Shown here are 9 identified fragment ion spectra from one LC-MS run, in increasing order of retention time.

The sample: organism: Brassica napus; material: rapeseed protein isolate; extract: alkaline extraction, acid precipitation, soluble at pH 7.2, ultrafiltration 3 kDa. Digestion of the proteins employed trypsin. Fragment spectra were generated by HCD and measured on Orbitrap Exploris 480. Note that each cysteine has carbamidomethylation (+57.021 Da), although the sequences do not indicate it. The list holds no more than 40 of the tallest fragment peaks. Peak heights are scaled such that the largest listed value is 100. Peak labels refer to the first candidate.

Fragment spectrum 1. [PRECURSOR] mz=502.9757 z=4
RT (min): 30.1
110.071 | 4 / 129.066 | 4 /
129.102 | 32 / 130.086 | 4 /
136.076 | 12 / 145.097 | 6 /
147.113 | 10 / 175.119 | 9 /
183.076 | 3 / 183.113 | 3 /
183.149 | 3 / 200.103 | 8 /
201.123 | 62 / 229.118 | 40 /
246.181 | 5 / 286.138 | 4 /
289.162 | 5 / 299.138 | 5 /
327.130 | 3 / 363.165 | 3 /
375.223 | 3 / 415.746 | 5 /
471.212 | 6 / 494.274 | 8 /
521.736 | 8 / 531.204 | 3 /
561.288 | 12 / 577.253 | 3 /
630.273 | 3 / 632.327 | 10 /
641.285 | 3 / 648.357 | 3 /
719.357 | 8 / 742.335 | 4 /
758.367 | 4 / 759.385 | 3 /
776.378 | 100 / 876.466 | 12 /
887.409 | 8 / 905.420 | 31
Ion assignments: 175.119 y1, 471.212 y8^2, 521.736 y9^2, 742.335 y13^2, 200.103 b2, 363.165 b3, 577.253 y10-NH3^2, 641.285 y11-NH3^2, 183.076 b2-NH3, 110.071 immonium H, 136.076 immonium Y
ID: AQYYGQQQTGGEHDRDR - fairly confident, 90%

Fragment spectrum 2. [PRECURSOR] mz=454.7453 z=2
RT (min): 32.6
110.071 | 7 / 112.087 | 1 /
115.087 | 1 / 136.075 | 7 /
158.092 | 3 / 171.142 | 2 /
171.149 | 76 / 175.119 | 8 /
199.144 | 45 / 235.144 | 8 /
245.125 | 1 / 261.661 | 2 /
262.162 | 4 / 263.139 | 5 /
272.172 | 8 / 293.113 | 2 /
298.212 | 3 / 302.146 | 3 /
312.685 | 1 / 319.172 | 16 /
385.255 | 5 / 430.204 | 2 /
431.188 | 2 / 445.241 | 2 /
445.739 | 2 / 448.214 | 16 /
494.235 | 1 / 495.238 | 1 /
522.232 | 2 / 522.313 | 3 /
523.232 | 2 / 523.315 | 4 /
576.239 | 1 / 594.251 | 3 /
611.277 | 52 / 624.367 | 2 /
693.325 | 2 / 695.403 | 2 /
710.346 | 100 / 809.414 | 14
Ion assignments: 175.119 y1, 319.172 y3, 448.214 y4, 611.277 y5, 710.346 y6, 809.414 y7, 199.144 b2, 298.212 b3, 158.092 y1-NH3, 245.125 y2-NH3, 302.146 y3-NH3, 430.204 y4-H2O, 431.188 y4-NH3, 594.251 y5-NH3, 693.325 y6-NH3, 171.149 a2, 445.739 prec-H2O^2, 235.144 int(VY-CO), 263.139 int(VY), 293.113 int(YE), 112.087 immonium R-NH3, 136.075 immonium Y
ID: VVVYEGSR - confident, 99%

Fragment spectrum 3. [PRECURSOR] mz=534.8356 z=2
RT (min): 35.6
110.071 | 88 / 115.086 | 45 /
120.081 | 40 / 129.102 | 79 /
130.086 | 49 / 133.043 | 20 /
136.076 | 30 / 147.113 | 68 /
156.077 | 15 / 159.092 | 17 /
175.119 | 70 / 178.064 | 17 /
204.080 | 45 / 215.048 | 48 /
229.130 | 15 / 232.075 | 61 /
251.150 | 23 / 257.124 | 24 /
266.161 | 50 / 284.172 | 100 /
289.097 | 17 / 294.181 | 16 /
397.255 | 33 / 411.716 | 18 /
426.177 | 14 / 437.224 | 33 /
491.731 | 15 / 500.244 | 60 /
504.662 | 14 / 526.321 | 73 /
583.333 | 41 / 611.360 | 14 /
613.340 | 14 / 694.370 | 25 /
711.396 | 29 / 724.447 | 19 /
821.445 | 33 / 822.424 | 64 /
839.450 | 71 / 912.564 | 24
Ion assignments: 175.119 y1, 912.564 y9, 611.360 b6, 724.447 b7, 229.130 y2-NH3, 526.321 prec-NH3^2
ID: RGANLVLVAR - fairly confident, 90%
Probable co-eluting peptide: ACQQWLHK/2 at m/z 535.76, with 147.113 y1, 232.075 b2, 284.172 y2, 397.255 y3, 583.333 y4, 711.396 y5, 839.450 y6

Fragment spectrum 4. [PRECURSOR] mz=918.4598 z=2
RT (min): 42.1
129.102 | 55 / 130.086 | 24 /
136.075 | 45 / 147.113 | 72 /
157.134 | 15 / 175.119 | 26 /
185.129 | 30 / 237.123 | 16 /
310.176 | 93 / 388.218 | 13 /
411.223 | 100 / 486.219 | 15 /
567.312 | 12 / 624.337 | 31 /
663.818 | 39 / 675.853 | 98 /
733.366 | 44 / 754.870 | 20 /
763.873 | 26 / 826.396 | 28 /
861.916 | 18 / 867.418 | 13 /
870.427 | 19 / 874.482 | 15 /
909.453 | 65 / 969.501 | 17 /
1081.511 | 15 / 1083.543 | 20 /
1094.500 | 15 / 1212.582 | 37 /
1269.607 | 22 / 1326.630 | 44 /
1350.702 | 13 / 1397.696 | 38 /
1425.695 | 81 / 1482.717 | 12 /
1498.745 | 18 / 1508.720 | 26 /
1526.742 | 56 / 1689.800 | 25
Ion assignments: 147.113 y1, 310.176 y2, 411.223 y3, 567.312 y5, 624.337 y6, 867.418 y8, 1081.511 y10, 1350.702 y12, 675.853 y12^2, 733.366 y13^2, 826.396 y15^2, 861.916 y16^2, 185.129 b2, 486.219 b5, 870.427 b8, 969.501 b9, 1083.543 b10, 1212.582 b11, 1269.607 b12, 1326.630 b13, 663.818 b13^2, 1425.695 b14, 1526.742 b15, 763.873 b15^2, 1689.800 b16, 129.102 y1-H2O, 130.086 y1-NH3, 1508.720 b15-H2O, 754.870 b15-H2O^2, 157.134 a2, 1397.696 a14, 1498.745 a15, 909.453 prec-H2O^2, 136.075 immonium Y
ID: LAADDLRDVNEGGVTYK - confident, 99%

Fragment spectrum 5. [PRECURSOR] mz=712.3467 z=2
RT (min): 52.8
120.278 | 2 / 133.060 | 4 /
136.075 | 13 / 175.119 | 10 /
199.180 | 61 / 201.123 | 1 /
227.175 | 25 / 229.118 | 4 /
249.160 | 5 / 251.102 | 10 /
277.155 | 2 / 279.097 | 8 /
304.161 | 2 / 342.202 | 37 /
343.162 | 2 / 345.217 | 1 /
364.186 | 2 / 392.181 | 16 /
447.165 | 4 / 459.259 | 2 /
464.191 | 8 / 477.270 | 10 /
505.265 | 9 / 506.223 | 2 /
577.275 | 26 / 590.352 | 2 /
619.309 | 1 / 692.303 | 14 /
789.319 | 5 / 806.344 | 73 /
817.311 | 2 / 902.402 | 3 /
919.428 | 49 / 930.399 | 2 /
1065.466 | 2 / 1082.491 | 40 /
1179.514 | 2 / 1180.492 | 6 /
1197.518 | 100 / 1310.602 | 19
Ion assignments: 175.119 y1, 304.161 y2, 464.191 y3, 577.275 y4, 692.303 y5, 806.344 y6, 919.428 y7, 1082.491 y8, 1197.518 y9, 1310.602 y10, 227.175 b2, 342.202 b3, 505.265 b4, 447.165 y3-NH3, 789.319 y6-NH3, 902.402 y7-NH3, 1065.466 y8-NH3, 1179.514 y9-H2O, 1180.492 y9-NH3, 199.180 a2, 477.270 a4, 201.123 int(LD-CO), 229.118 int(LD), 249.160 int(YI-CO), 251.102 int(DY-CO), 277.155 int(YI), 279.097 int(DY), 343.162 int(IND), 392.181 int(LDY), 506.223 int(DYIN), 136.075 immonium Y
ID: ILDYINDLCER - confident, 99%

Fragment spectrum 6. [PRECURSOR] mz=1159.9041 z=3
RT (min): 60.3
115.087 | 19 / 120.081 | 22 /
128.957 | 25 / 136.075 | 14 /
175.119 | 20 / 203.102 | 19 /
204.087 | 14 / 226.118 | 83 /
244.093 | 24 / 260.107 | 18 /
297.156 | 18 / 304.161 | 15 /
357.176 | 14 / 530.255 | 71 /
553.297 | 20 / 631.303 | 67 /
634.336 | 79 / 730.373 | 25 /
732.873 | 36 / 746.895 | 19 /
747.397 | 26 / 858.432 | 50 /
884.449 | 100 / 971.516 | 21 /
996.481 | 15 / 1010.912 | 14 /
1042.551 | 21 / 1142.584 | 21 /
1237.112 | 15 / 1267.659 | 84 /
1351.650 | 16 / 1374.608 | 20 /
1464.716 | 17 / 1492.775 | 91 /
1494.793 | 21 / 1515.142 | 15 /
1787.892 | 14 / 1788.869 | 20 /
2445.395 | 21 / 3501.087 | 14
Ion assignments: 175.119 y1, 304.161 y2, 530.255 y4, 631.303 y5, 730.373 y6, 858.432 y7, 971.516 y8, 1042.551 y9, 1267.659 y11, 634.336 y11^2, 1492.775 y13, 746.895 y13^2, 1351.650 b14, 357.176 y6-NH3^2, 226.118 int(PQ), 244.093 int(NE), 297.156 int(PQA), 120.081 immonium F, 747.397 y13^2 iso1
ID: LINEPVEGGAEGANLFGEGMPQPQAIQVTPEER - fairly confident, 90%

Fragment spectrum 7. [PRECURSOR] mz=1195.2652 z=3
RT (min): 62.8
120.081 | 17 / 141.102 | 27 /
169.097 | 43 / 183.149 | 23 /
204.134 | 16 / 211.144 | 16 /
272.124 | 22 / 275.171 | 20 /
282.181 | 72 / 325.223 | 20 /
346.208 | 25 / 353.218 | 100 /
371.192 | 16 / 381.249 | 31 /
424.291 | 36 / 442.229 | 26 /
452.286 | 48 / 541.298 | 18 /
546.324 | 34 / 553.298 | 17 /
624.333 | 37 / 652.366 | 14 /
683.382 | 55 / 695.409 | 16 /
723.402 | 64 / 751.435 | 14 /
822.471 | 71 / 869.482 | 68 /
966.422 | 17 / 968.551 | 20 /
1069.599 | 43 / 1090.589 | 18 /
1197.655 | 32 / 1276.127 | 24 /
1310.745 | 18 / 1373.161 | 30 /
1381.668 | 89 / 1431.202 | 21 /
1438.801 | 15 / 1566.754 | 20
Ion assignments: 204.134 y2, 275.171 y3, 346.208 y4, 546.324 y6, 683.382 y7, 869.482 y9, 968.551 y10, 1069.599 y11, 1197.655 y12, 1310.745 y13, 1438.801 y14, 1381.668 y26^2, 1431.202 y27^2, 1566.754 y30^2, 169.097 b2, 282.181 b3, 353.218 b4, 452.286 b5, 624.333 b7, 723.402 b8, 822.471 b9, 1373.161 y26-NH3^2, 141.102 a2, 325.223 a4, 424.291 a5, 695.409 a8, 183.149 int(PI-CO), 211.144 int(PI), 272.124 int(VGD), 371.192 int(VGDV), 381.249 int(PIAV), 553.298 int(PIAVGD), 120.081 immonium F
ID: APIAVGDVVPDGSISFFDENDQLQTVSVHSLAAGK - confident, 99%

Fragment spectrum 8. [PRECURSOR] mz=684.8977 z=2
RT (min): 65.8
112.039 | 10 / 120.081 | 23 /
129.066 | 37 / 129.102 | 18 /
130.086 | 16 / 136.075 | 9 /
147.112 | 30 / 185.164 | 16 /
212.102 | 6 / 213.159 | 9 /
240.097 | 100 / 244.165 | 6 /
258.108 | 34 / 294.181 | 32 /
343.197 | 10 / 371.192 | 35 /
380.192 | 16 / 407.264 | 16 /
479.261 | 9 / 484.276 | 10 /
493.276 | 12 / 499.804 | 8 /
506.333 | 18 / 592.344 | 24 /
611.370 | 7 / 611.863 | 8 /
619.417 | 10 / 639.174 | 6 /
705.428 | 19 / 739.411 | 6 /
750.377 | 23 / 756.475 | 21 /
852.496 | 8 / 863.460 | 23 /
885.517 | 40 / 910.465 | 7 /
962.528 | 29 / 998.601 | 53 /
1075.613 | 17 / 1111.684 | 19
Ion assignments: 147.112 y1, 294.181 y2, 407.264 y3, 506.333 y4, 619.417 y5, 756.475 y6, 885.517 y7, 998.601 y8, 499.804 y8^2, 1111.684 y9, 258.108 b2, 371.192 b3, 484.276 b4, 750.377 b6, 863.460 b7, 962.528 b8, 1075.613 b9, 129.102 y1-H2O, 130.086 y1-NH3, 611.370 y10-H2O^2, 611.863 y10-NH3^2, 240.097 b2-H2O, 343.197 a3, 185.164 int(IV-CO), 213.159 int(IV), 380.192 int(IEH), 479.261 int(EHIV), 493.276 int(IIEH), 120.081 immonium F
ID: (ac)-SQIIEHIVLFK - confident, 99%

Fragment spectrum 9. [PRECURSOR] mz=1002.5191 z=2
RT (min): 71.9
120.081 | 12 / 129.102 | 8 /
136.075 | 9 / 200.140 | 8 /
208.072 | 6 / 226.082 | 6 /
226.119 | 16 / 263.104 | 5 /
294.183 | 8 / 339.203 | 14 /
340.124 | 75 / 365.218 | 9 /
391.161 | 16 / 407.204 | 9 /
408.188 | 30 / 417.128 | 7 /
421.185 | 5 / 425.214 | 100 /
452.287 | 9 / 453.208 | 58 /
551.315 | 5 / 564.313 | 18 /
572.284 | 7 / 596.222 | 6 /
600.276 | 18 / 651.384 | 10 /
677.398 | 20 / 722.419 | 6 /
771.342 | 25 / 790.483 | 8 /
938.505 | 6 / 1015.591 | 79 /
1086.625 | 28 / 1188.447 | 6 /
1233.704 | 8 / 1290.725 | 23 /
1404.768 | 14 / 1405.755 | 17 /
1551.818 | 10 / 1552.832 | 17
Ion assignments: 294.183 y2, 365.218 y3, 564.313 y5, 677.398 y6, 790.483 y7, 1015.591 y9, 1086.625 y10, 1233.704 y11, 1290.725 y12, 1404.768 y13, 1551.818 y14, 226.082 b2, 340.124 b3, 453.208 b4, 600.276 b5, 771.342 b7, 129.102 y1-H2O, 208.072 b2-H2O, 425.214 a4, 572.284 a5, 226.119 int(PQ), 339.203 int(PQI), 452.287 int(PQIL), 651.384 int(PQILAQ), 120.081 immonium F, 1552.832 y14 iso1
ID: (pyro)-QNNIFNGFAPQILAQAFK - confident, 99%